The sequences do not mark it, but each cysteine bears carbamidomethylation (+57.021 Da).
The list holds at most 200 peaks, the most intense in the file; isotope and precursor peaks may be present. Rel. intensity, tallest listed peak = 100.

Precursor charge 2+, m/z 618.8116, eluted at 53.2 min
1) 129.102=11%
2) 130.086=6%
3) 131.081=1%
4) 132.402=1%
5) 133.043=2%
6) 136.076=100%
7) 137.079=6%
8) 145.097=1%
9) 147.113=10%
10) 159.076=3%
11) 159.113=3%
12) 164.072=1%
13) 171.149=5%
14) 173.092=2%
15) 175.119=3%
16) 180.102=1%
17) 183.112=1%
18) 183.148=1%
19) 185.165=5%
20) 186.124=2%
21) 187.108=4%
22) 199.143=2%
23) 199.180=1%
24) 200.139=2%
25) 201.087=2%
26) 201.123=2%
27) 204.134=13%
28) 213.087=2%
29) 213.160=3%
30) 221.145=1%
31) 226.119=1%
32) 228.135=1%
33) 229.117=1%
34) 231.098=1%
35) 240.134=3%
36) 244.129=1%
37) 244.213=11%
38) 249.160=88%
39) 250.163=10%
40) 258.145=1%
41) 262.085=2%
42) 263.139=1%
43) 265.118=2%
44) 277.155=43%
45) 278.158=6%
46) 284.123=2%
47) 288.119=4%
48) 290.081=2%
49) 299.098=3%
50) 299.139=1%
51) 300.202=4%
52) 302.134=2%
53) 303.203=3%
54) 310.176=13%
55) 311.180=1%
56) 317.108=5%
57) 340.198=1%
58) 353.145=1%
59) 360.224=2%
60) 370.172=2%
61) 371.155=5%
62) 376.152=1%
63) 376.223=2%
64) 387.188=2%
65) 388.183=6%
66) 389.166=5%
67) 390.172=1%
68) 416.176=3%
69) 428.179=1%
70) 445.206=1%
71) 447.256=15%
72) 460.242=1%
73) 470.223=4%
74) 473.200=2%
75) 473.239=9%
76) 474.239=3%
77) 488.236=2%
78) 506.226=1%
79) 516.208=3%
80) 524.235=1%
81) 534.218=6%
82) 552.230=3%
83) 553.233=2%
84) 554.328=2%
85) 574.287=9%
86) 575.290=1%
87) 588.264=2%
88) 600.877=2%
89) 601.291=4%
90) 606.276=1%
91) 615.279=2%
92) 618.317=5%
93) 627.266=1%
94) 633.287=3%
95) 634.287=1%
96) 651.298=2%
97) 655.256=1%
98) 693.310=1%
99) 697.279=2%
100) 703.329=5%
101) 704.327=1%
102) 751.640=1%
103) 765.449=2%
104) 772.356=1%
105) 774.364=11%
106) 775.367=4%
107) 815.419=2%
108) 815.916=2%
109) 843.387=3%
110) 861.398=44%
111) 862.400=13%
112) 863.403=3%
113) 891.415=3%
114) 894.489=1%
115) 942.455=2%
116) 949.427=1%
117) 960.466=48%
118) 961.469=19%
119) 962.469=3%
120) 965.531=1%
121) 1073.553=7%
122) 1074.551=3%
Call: YLVSAETYYK (confident)
Elemental formula: C59H85N11O18
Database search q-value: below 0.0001
Protein match: Protein transport protein SEC23 (EHI_175480, A0A8U0WPJ2)
Residues: 288-297
Neutral mass: 1235.609 Da
Peak labels: 136.076 -> Y immonium, 249.160 -> a2, 960.466 -> y8, 861.398 -> y7, 277.155 -> b2, 961.469 -> y8 13C, 862.400 -> y7 13C, 310.176 -> y2, 129.102 -> y1-H2O, 774.364 -> y6, 147.113 -> y1, 250.163 -> a2 13C, 574.287 -> y4, 473.239 -> y3, 1073.553 -> y9, 137.079 -> Y immonium 13C, 278.158 -> b2 13C, 130.086 -> y1-NH3, 703.329 -> y5, 185.165 -> internal LV-CO, 389.166 -> internal SAET, 187.108 -> internal VS, 775.367 -> y6 13C, 288.119 -> internal SAE, 962.469 -> y8 13C2, 1074.551 -> y9 13C, 159.113 -> internal VS-CO, 240.134 -> internal VSA-H2O, 843.387 -> y7-H2O, 863.403 -> y7 13C2, 474.239 -> y3 13C, 159.076 -> internal SA, 213.160 -> internal LV, 942.455 -> y8-H2O, 302.134 -> internal AET, 265.118 -> internal TY, 387.188 -> internal VSAE, 284.123 -> internal AET-H2O, 201.087 -> internal AE, 173.092 -> internal AE-CO, 376.223 -> b3, 213.087 -> internal ET-H2O, 311.180 -> y2 13C, 428.179 -> internal TYY, 575.290 -> y4 13C, 704.327 -> y5 13C, 258.145 -> internal VSA, 390.172 -> internal SAET 13C, 131.081 -> internal SA-CO, 231.098 -> internal ET

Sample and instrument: Species: Entamoeba histolytica HM-1:IMSS. The protease here was trypsin. Data acquired on Orbitrap Fusion Lumos.